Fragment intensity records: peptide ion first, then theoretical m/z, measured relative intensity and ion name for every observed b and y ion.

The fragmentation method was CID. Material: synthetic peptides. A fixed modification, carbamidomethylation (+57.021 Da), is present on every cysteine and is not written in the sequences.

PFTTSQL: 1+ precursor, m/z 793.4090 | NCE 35
245.128,3 (b2);260.160,3 (y2);346.176,12 (b3);347.193,5 (y3);447.224,16 (b4);
448.240,6 (y4);534.256,22 (b5);549.288,19 (y5);662.314,100 (b6);696.356,2 (y6)

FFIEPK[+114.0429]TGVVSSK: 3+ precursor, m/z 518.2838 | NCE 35
234.145,1 (y2);295.144,42 (b2);321.177,6 (y3);339.195,2 (y7^2+);408.228,11 (b3);
420.245,15 (y4);438.734,5 (b6^2+);460.264,5 (y8^2+);489.258,7 (b7^2+);508.790,99 (y9^2+);
537.271,32 (b4);567.303,2 (b9^2+);573.312,13 (y10^2+);576.335,23 (y6);616.837,1 (b10^2+);
629.854,100 (y11^2+);634.324,3 (b5);660.353,1 (b11^2+);677.383,20 (y7);703.388,19 (y12^2+);
876.461,2 (b6);1016.573,3 (y9)

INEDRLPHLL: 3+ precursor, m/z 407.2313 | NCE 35
132.102,5 (y1);228.134,7 (b2);245.186,5 (y2);357.177,4 (b3);371.198,3 (b6^2+);
374.745,6 (y6^2+);432.259,12 (y7^2+);472.204,2 (b4);479.298,8 (y4);488.254,24 (b8^2+);
496.780,41 (y8^2+);544.796,32 (b9^2+);553.801,100 (y9^2+);628.305,2 (b5)

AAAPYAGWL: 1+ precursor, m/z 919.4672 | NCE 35
446.240,2 (y4);474.235,5 (b5);545.272,12 (b6);602.293,11 (b7);706.356,68 (y6);
777.393,24 (y7);788.373,100 (b8)

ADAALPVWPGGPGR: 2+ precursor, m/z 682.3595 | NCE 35
258.108,2 (b3);329.146,5 (b4);442.230,38 (b5);443.236,3 (y5);461.748,4 (y9^2+);
518.290,5 (y10^2+);540.289,17 (y6);638.351,5 (b7);726.368,7 (y7);824.430,13 (b8);
825.437,3 (y8);922.489,100 (y9);1035.526,4 (b11)

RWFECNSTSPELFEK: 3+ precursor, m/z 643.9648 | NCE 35
276.155,11 (y2);381.705,33 (y6^2+);423.224,11 (y3);425.221,22 (y7^2+);447.190,6 (b6^2+);
475.745,11 (y8^2+);490.706,67 (b7^2+);519.261,6 (y9^2+);536.308,6 (y4);541.230,28 (b8^2+);
576.283,56 (y10^2+);584.746,28 (b9^2+);619.299,17 (b4);633.272,6 (b10^2+);697.793,11 (b11^2+);
754.335,17 (b12^2+);762.403,100 (y6);779.329,11 (b5);827.870,39 (b13^2+);849.435,72 (y7);
892.391,22 (b14^2+);893.372,11 (b6);950.483,39 (y8);980.404,11 (b7);1037.515,6 (y9);
1081.452,6 (b8)

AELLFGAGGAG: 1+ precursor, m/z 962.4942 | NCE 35
314.171,2 (b3);389.178,6 (y6);536.246,9 (y7);574.324,7 (b5);631.345,4 (b6);
649.330,7 (y8);702.382,24 (b7);759.404,17 (b8);762.414,9 (y9);816.425,24 (b9);
887.462,100 (b10);891.457,10 (y10)

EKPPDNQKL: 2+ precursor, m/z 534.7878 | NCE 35
406.219,20 (y7^2+);452.250,3 (b4);469.241,9 (b8^2+);470.267,9 (y8^2+);502.298,9 (y4);
567.277,3 (b5);714.378,6 (y6);811.431,100 (y7)

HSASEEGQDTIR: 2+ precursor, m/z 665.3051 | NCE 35
225.098,28 (b2);288.203,2 (y2);296.135,7 (b3);383.167,3 (b4);389.251,41 (y3);
504.278,12 (y4);512.210,12 (b5);517.741,3 (y9^2+);521.707,1 (b10^2+);553.260,1 (y10^2+);
596.776,7 (y11^2+);632.336,14 (y5);641.253,35 (b6);689.358,36 (y6);698.274,3 (b7);
818.400,33 (y7);826.333,5 (b8);941.360,30 (b9);947.443,16 (y8);1034.475,49 (y9);
1042.407,3 (b10);1105.512,100 (y10);1155.491,8 (b11);1192.544,53 (y11)

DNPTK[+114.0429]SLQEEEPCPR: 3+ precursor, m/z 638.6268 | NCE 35
230.077,8 (b2);265.131,10 (y4^2+);272.172,6 (y2);327.130,1 (b3);329.652,4 (y5^2+);
379.177,1 (b6^2+);394.174,2 (y6^2+);428.178,4 (b4);432.202,4 (y3);435.719,1 (b7^2+);
458.695,6 (y7^2+);499.749,6 (b8^2+);522.724,6 (y8^2+);529.255,61 (y4);564.270,10 (b9^2+);
579.266,12 (y9^2+);622.782,19 (y10^2+);628.791,6 (b10^2+);658.298,12 (y5);670.315,6 (b5);
693.313,29 (b11^2+);741.839,1 (b12^2+);743.851,9 (y11^2+);757.348,3 (b6);787.340,12 (y6);
794.375,7 (y12^2+);821.854,2 (b13^2+);842.902,100 (y13^2+);870.432,6 (b7);899.923,7 (y14^2+);
916.383,10 (y7);998.490,9 (b8);1044.442,2 (y8);1127.533,1 (b9);1385.618,1 (b11)

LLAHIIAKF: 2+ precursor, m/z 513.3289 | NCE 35
166.086,30 (y1);227.175,11 (b2);294.181,12 (y2);298.213,4 (b3);331.223,2 (b6^2+);
365.218,21 (y3);400.245,33 (y7^2+);430.789,100 (b8^2+);435.271,15 (b4);456.787,21 (y8^2+);
478.302,26 (y4);548.355,33 (b5);591.386,13 (y5);661.440,29 (b6);728.445,18 (y6);
732.477,52 (b7);799.482,29 (y7);860.572,29 (b8);912.567,2 (y8)

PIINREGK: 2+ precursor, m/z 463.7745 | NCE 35
204.134,20 (y2);211.144,35 (b2);245.143,2 (y4^2+);302.164,2 (y5^2+);324.228,8 (b3);
358.706,18 (y6^2+);362.211,22 (b6^2+);390.722,8 (b7^2+);415.248,37 (y7^2+);438.271,4 (b4);
489.278,4 (y4);594.372,6 (b5);603.321,22 (y5);716.405,100 (y6);723.415,41 (b6);
780.436,6 (b7);829.489,8 (y7)

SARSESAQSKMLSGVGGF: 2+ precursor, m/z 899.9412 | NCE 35
280.129,2 (y3);315.178,3 (b3);379.198,2 (y4);402.210,1 (b4);436.219,3 (y5);
516.757,2 (b10^2+);523.251,10 (y6);531.252,14 (b5);555.784,2 (y11^2+);582.277,4 (b11^2+);
591.303,2 (y12^2+);618.284,11 (b6);634.819,3 (y13^2+);636.335,12 (y7);638.819,5 (b12^2+);
682.335,8 (b13^2+);689.321,19 (b7);699.340,2 (y14^2+);710.846,4 (b14^2+);742.856,8 (y15^2+);
760.380,24 (b15^2+);767.376,15 (y8);788.891,17 (b16^2+);817.380,100 (b8);820.907,7 (y16^2+);
856.425,8 (y17^2+);904.412,9 (b9);982.503,12 (y10);1032.507,40 (b10);1110.561,3 (y11);
1163.547,23 (b11);1181.598,3 (y12);1268.630,6 (y13);1276.631,35 (b12);1363.663,8 (b13);
1420.685,2 (b14);1484.705,2 (y15)

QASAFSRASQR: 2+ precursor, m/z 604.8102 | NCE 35
175.119,20 (y1);200.103,11 (b2);287.135,14 (b3);303.178,14 (y2);352.694,16 (y6^2+);
358.172,2 (b4);374.690,9 (b7^2+);390.210,23 (y3);426.228,14 (y7^2+);453.725,23 (b9^2+);
461.247,91 (y4);461.746,23 (y8^2+);505.241,48 (b5);517.754,30 (b10^2+);540.781,48 (y10^2+);
592.273,100 (b6);617.348,5 (y5);704.380,9 (y6);748.374,25 (b7);819.411,18 (b8);
851.448,7 (y7);906.443,41 (b9);922.485,2 (y8);1034.501,91 (b10)